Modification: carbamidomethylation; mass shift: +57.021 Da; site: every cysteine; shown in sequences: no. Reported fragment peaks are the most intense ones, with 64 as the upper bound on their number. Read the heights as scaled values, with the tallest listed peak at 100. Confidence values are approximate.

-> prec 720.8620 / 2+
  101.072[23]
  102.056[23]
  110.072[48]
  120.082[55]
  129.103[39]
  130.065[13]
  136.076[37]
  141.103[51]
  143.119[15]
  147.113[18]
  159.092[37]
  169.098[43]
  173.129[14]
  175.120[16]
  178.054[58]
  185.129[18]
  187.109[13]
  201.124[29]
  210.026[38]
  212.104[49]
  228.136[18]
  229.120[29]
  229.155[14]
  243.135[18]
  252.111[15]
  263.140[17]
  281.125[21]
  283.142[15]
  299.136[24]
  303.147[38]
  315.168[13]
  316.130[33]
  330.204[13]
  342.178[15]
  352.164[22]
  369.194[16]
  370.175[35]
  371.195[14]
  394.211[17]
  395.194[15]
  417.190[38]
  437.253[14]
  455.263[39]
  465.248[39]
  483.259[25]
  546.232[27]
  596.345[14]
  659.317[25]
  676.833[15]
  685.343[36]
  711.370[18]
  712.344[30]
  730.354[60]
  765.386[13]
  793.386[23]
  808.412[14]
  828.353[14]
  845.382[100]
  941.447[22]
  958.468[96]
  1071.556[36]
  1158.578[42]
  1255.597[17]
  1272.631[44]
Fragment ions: 845.382: y7, 958.468: y8, 730.354: y6, 120.082: imm F, 141.103: a2, 212.104: int PN, 110.072: imm H, 1272.631: y11, 169.098: b2, 1158.578: y10, 465.248: b5-H2O, 455.263: a5, 417.190: y3, 303.147: y2, 685.343: y12++, 1071.556: y9, 370.175: b4, 712.344: p-NH3++, 229.120: int LD, 201.124: int SL, 546.232: y4, 659.317: y5, 483.259: b5, 299.136: int PNS, 102.056: imm E, 941.447: y8-NH3, 352.164: b4-H2O, 281.125: int PNS-H2O, 243.135: int LE, 185.129: int AL, 711.370: b7, 1255.597: y11-NH3, 283.142: b3, 676.833: y12-NH3++, 342.178: a4, 252.111: int NH, 596.345: b6, 828.353: y7-NH3, 173.129: int SL-CO, 765.386: b8-NH3, 315.168: int NSL
Ranked matches:
1. APNSLLDALENHF (99%)
PTMs: none | Elemental formula: C64H97N17O21

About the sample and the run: The protein sample was treated with trypsin for digestion. Spectra from Q Exactive, fragmentation method HCD.